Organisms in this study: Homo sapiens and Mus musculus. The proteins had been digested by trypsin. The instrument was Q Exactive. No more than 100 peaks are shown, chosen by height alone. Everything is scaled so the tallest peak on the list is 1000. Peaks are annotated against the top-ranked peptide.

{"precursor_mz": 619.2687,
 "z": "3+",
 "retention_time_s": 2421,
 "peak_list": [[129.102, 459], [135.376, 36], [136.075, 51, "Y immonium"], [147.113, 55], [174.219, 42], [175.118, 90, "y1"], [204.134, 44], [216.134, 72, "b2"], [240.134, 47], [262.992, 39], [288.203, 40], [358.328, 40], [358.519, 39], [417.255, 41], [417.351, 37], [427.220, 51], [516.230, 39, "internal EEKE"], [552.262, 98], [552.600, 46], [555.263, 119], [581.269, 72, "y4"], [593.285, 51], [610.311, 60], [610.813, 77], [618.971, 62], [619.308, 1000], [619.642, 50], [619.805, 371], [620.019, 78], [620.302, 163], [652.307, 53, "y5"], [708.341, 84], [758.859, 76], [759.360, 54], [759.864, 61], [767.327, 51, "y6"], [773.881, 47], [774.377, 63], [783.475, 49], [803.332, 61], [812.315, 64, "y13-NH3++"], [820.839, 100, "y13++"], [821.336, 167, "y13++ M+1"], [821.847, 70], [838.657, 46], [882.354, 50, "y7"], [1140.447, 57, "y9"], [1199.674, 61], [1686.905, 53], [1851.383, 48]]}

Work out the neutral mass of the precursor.
1854.784 Da, obtained as 3 × (m/z − 1.00728).

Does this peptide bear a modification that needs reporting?
The answer is no.

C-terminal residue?
It is arginine (R).

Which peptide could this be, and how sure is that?
SKNEEKEEDDAENYR
P(correct): 0.99

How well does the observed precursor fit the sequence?
Calculation gives m/z 619.2695, hence an error of -1.4 ppm.

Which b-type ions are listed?
b2.

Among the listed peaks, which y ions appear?
y1, y4, y5, y6, y7, y9 and y13.

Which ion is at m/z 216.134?
The peak at m/z 216.134 comes from b2, that is, the first 2 residues (SK), charge 1+.